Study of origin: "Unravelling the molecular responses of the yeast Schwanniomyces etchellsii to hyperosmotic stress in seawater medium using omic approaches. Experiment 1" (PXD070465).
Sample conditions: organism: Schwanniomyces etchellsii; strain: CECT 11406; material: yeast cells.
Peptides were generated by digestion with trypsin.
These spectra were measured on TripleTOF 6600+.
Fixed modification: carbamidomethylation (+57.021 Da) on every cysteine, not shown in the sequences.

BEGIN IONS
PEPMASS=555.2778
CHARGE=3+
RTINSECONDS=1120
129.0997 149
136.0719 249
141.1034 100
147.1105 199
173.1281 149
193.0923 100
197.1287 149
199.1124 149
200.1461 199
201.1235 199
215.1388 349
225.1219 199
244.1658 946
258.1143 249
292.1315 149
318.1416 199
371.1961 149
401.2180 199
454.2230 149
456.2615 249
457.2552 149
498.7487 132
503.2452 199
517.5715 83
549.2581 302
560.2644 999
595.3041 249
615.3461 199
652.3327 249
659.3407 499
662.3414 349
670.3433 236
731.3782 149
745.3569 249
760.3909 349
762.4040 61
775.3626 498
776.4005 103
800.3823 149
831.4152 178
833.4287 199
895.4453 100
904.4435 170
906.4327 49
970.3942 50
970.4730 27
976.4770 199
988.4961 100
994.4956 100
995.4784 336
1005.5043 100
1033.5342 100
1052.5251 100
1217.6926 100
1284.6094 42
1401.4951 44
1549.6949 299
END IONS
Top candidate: ELQELGYATVGGSDPK
Estimated probability: 99%
Elemental formula: C72H114N18O27
Monoisotopic mass: 1662.8101 Da
Intensity explained: 49%
Bonds covered: 9 of 15
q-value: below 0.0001
Measured neutral mass: 1662.812 Da
Peaks accounted for: y1 = 147.1105, int TV-CO = 173.1281, int TV = 201.1235, a2 = 215.1388, b2-H2O = 225.1219, y2 = 244.1658, int GYA = 292.1315, b3 = 371.1961, y5 = 503.2452, y6 = 560.2644, b5-H2O = 595.3041, b6-H2O = 652.3327, y7 = 659.3407, b6 = 670.3433, y8 = 760.3909, y9 = 831.4152, b8 = 904.4435, y10-H2O = 976.4770, y10 = 994.4956, b9 = 1005.5043